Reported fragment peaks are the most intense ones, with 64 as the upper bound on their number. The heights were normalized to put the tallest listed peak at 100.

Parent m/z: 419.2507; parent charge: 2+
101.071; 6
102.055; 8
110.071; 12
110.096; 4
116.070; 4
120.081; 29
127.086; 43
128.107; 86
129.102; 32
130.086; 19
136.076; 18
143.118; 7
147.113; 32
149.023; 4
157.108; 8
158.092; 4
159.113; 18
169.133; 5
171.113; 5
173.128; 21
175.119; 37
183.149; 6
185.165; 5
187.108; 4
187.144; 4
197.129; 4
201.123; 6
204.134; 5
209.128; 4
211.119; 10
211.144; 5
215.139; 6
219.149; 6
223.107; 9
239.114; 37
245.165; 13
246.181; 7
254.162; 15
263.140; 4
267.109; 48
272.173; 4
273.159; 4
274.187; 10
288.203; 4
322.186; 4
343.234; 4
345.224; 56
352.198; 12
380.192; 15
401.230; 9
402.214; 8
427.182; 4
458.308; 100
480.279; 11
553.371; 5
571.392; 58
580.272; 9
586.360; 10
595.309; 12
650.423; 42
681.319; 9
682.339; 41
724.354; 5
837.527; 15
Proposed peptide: EHIIGLR
Match probability: 0.45
Alternatives: EHILGIR (0.45)
Ions assigned, taking the likeliest candidate: 102.055 a1 | 110.071 immonium H | 157.108 y1-H2O | 158.092 y1-NH3 | 175.119 y1 | 239.114 a2 | 267.109 b2 | 288.203 y2 | 345.224 y3 | 352.198 a3 | 380.192 b3 | 458.308 y4 | 571.392 y5

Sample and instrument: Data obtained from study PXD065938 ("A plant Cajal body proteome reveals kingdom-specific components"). Material from Nicotiana benthamiana was analysed. Sample conditions: material: leaf nuclear fractions and isolated Cajal bodies; extract: fluorescence-activated sorted nuclei and particles, crosslink reversed; method: label-free, Orbitrap Exploris 480, top20 HCD; pooled peak list. Proteolysis was carried out with trypsin. Charge deconvolution was applied to those fragments whose charge was readable.